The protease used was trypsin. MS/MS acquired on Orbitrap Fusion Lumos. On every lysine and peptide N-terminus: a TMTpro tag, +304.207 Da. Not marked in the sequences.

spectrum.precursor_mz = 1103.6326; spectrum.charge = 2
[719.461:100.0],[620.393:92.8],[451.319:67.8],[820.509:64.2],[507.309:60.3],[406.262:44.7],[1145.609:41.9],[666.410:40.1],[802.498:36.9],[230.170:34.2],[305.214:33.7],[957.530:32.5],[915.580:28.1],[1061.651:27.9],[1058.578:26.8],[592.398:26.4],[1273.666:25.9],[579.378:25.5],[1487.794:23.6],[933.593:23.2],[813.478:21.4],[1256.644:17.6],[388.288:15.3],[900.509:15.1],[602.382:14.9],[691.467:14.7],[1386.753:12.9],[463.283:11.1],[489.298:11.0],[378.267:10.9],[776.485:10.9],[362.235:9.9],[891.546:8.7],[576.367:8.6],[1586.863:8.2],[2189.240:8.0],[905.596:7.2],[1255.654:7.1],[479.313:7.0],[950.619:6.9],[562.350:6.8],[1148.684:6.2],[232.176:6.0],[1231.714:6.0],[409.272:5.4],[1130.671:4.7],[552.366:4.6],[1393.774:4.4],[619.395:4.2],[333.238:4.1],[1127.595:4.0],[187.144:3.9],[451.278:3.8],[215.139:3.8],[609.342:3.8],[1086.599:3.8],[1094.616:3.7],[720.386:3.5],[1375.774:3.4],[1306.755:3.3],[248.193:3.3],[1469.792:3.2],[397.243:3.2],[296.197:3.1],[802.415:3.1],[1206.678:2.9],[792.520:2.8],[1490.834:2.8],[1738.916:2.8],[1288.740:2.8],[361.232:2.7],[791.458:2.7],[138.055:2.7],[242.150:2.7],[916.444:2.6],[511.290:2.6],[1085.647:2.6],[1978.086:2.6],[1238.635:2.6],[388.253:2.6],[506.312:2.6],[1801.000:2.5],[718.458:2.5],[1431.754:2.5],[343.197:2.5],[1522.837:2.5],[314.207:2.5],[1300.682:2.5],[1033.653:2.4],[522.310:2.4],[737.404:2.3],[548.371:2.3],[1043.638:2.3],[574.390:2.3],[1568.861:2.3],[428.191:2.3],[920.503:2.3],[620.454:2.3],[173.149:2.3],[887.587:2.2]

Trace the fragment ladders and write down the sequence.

Given a precursor m/z of 1103.6326 and a charge of 2+, the neutral mass equals 2205.251 Da.

y series from the C-terminal end, starting value H2O + H+ (19.018):
y1 451.319: +432.301 = K(+304.21)
y2 579.378: +128.059 = Q
y3 666.410: +87.032 = S
y4 813.478: +147.068 = F
y5 900.509: +87.031 = S
y6 957.530: +57.021 = G
y7 1058.578: +101.048 = T
y8 1145.609: +87.031 = S
y9 1273.666: +128.057 = Q
y10 1386.753: +113.087 = L/I
y11 1487.794: +101.041 = T
y12 1586.863: +99.069 = V
y14 1801.000: +214.137 = a gap, perhaps L/I + T
Step from the final y ion to the whole peptide (MH+): 405.26 = T with the terminal +304.21

Series: b; read from: N-terminus; start: a proton (1.007):
b1 406.262: +405.255 = T with the terminal +304.21
b2 507.309: +101.047 = T
b3 620.393: +113.084 = L/I
b4 719.461: +99.068 = V
b5 820.509: +101.048 = T
b6 933.593: +113.084 = L/I
b7 1061.651: +128.058 = Q
b8 1148.684: +87.033 = S
b10 1306.755: +158.071 = a gap, perhaps A + S, or G + T
b11 1393.774: +87.019 = S

The peptide assignment is TTLVTIQSTGSFSQK, for which the calculated mass is 2205.250 Da. The mass differences alone cannot distinguish L from I.

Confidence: 99%
Peak assignments: [(451.319, "y1"), (579.378, "y2"), (666.410, "y3"), (813.478, "y4"), (900.509, "y5"), (957.530, "y6"), (1058.578, "y7"), (1145.609, "y8"), (1273.666, "y9"), (1386.753, "y10"), (1487.794, "y11"), (1586.863, "y12"), (1801.000, "y14"), (406.262, "b1"), (507.309, "b2"), (620.393, "b3"), (719.461, "b4"), (820.509, "b5"), (933.593, "b6"), (1061.651, "b7"), (1148.684, "b8"), (1306.755, "b10"), (1393.774, "b11"), (562.350, "y2-NH3"), (1127.595, "y8-H2O"), (1255.654, "y9-H2O"), (1256.644, "y9-NH3"), (1469.792, "y11-H2O"), (1568.861, "y12-H2O"), (489.298, "b2-H2O"), (602.382, "b3-H2O"), (802.498, "b5-H2O"), (915.580, "b6-H2O"), (1043.638, "b7-H2O"), (1130.671, "b8-H2O"), (1231.714, "b9-H2O"), (1288.740, "b10-H2O"), (1375.774, "b11-H2O"), (1522.837, "b12-H2O"), (1738.916, "b14-NH3"), (378.267, "a1"), (479.313, "a2"), (592.398, "a3"), (691.467, "a4"), (905.596, "a6"), (1033.653, "a7"), (1094.616, "precursor-H2O++"), (187.144, "internal-TL-CO"), (215.139, "internal-TL"), (242.150, "internal-IQ"), (296.197, "internal-TLV-H2O"), (314.207, "internal-TLV"), (343.197, "internal-TIQ"), (305.214, "cleaved tag")]